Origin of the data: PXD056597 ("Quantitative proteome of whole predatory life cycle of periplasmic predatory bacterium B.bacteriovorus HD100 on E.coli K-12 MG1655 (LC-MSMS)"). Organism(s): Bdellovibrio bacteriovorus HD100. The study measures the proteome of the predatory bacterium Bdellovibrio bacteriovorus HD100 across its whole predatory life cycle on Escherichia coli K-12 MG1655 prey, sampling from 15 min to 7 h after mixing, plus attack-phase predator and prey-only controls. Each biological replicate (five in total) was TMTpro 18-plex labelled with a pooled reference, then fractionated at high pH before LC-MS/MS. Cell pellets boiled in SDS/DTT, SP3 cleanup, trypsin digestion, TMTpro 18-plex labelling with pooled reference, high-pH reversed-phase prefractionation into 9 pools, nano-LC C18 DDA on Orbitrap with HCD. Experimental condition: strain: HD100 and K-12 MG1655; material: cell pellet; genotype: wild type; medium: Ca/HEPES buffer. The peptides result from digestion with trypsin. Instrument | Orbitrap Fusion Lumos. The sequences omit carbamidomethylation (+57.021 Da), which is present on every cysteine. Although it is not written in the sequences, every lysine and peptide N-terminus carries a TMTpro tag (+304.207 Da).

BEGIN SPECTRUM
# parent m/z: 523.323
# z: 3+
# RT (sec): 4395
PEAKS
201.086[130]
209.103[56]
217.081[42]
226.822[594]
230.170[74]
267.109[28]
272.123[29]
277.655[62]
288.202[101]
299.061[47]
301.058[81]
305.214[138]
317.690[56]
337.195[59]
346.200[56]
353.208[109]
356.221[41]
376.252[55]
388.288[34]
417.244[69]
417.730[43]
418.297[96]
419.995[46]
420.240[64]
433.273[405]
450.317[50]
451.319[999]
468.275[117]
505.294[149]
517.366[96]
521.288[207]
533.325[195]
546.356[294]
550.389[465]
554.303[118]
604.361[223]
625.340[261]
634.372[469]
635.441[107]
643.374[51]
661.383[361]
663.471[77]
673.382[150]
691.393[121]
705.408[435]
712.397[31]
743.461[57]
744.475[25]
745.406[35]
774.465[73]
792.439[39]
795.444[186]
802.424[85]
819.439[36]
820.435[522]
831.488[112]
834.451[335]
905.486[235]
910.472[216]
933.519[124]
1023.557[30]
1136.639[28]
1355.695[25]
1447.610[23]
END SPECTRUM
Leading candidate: DTLAEALVK (99%)
Chemical formula: C58[13C]14H124N12[15N]4O21 | Calculated monoisotopic mass: 1566.9478 Da | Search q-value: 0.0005 | Species: Bdellovibrio bacteriovorus | Observed mass: 1566.947 Da
Explained peaks: 451.319 [y1] | 550.389 [y2] | 663.471 [y3] | 420.240 [b1] | 521.288 [b2] | 634.372 [b3] | 705.408 [b4] | 834.451 [b5] | 905.486 [b6] | 272.123 [int. AEA] | 305.214 [whole tag]
Probable second peptide in the scan: QLIDGIAHELR (3+, m/z 523.64): 288.202 [y2] | 417.244 [y3] | 546.356 [b2] | 554.303 [y4] | 625.340 [y5] | 774.465 [b4] | 795.444 [y7] | 831.488 [b5] | 910.472 [y8] | 1023.557 [y9] | 1136.639 [y10]